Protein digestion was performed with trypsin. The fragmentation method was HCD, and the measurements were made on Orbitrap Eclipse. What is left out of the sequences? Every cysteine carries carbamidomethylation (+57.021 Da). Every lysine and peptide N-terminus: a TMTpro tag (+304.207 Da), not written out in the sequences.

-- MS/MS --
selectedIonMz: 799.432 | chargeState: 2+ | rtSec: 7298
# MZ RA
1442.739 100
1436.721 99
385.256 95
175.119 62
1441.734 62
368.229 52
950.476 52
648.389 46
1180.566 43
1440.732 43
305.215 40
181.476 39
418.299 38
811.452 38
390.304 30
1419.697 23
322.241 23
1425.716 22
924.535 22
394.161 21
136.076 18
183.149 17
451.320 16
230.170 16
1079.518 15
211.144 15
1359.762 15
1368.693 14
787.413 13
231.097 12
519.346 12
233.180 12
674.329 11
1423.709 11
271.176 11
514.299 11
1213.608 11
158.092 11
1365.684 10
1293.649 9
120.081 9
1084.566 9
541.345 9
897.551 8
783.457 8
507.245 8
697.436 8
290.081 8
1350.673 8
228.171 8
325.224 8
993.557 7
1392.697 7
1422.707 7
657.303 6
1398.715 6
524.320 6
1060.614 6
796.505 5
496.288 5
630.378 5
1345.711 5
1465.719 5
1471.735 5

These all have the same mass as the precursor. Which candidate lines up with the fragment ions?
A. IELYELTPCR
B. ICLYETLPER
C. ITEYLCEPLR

C, ITEYLCEPLR.

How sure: high, 99%
Peak identities: {"imm Y": 136.076, "y1-NH3+": 158.092, "y1+": 175.119, "internal-PL-CO": 183.149, "internal-PL": 211.144, "internal-TE": 231.097, "y2-NH3+": 271.176, "internal-CE": 290.081, "whole tag": 305.215, "y3-NH3+": 368.229, "y3+": 385.256, "a1+": 390.304, "internal-TEY": 394.161, "b1+": 418.299, "y4-H2O+": 496.288, "internal-TEYL": 507.245, "y4+": 514.299, "b2+": 519.346, "b3-H2O+": 630.378, "b3+": 648.389, "y5-NH3+": 657.303, "y5+": 674.329, "a4+": 783.457, "y6+": 787.413, "b4+": 811.452, "b5+": 924.535, "y7+": 950.476, "y8+": 1079.518, "b6+": 1084.566, "y9+": 1180.566, "b7+": 1213.608}